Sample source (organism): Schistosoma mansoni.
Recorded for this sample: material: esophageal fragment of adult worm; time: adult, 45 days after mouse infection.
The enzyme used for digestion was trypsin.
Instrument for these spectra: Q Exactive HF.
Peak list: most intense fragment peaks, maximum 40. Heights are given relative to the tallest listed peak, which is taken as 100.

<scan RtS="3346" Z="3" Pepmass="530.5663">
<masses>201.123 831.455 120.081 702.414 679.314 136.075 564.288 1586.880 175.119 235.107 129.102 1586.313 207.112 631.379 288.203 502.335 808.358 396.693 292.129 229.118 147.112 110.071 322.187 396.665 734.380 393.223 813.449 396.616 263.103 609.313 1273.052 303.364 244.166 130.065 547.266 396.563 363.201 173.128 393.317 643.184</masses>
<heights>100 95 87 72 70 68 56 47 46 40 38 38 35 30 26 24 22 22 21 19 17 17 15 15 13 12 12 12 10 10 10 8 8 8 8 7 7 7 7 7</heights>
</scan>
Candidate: AYGVFDEEDGNAFR 0.99
PTMs: none
Calculated monoisotopic mass: 1588.6794 Da
Mass error: -1.5 ppm
Bond coverage: 8 of 13
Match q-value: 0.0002
Measured neutral mass: 1588.677 Da
Residues the ladder does not order: A1-Y2, V4-E7, G10-N11
What each peak is:
120.081 immonium F
136.075 immonium Y
175.119 y1
207.112 a2
235.107 b2
263.103 internal FD
292.129 b3
322.187 y2
393.223 y3
547.266 y5-NH3
564.288 y5
679.314 y6
808.358 y7
Apparently also in the isolation window: DLEAETLLR, charge 2, m/z 530.29; its peaks: b2 229.118, y2 288.203, y4 502.335, y5 631.379, y6 702.414, y7 831.455